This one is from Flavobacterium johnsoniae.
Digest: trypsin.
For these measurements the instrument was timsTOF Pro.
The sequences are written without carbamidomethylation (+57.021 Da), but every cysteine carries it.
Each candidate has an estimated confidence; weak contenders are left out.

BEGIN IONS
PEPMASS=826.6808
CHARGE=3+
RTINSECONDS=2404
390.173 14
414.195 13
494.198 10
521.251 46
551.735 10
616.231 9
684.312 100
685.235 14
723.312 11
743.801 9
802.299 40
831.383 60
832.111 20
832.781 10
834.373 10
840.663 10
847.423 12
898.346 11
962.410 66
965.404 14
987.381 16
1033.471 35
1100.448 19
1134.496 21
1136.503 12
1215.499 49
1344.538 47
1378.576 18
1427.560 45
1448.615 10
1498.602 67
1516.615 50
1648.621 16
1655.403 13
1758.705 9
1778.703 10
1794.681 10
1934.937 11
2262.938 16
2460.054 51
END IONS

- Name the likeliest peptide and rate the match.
  CSHGCTVGQLDETAMFYMQSR (0.99)

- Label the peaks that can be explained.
  494.20: b9(2+); 521.25: y4; 684.31: y5; 802.30: b7; 831.38: y6; 962.41: y7; 987.38: b9; 1033.47: y8; 1100.45: b10; 1134.50: y9; 1215.50: b11; 1344.54: b12; 1378.58: y11; 1427.56: b13-H2O; 1498.60: b14-H2O; 1516.62: b14

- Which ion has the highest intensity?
  Peak m/z 684.312 -> y5: the last 5 residues (YMQSR), charge 1+.

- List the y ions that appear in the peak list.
  y4, y5, y6, y7, y8, y9 and y11.

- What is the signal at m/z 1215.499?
  m/z 1215.499: b11, the first 11 residues (CSHGCTVGQLD), charge 1+.